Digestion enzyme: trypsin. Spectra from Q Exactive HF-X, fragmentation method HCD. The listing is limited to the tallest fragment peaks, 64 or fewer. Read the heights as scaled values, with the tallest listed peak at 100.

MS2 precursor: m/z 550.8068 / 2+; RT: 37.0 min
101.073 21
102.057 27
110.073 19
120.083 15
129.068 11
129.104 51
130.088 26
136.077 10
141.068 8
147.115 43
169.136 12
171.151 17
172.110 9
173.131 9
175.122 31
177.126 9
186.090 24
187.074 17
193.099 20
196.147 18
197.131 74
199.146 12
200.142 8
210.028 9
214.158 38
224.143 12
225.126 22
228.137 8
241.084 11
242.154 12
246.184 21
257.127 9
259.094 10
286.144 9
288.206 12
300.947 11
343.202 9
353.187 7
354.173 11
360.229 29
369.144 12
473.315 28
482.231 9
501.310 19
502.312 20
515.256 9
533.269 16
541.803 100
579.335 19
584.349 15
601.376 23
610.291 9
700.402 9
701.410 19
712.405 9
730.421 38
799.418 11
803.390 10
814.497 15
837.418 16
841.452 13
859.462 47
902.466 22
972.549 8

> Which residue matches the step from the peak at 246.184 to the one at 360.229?
The separation is 114.045, consistent with asparagine (N) at residue mass 114.043.

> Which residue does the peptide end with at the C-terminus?
Lysine (K).

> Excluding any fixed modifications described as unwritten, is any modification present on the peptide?
No modifications to list.

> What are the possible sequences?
{"QLEEQLNVK": "99%"}

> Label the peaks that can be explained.
y1 at 147.115, y2 at 246.184, y3 at 360.229, y4 at 473.315, y5 at 601.376, y6 at 730.421, y7 at 859.462, y8 at 972.549, b2 at 242.154, y1-H2O at 129.104, y1-NH3 at 130.088, y5-NH3 at 584.349, y6-H2O at 712.405, y7-H2O at 841.452, b2-H2O at 224.143, b2-NH3 at 225.126, b3-H2O at 353.187, b3-NH3 at 354.173, b4-H2O at 482.231, b5-H2O at 610.291, b7-H2O at 837.418, a1 at 101.073, a2 at 214.158, a3 at 343.202, precursor-H2O++ at 541.803, LN-CO internal at 200.142, LN internal at 228.137, EE-H2O internal at 241.084, EE internal at 259.094, immonium E at 102.057

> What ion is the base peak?
At m/z 541.803 the ion is precursor-H2O++, which denotes the whole peptide after loss of water.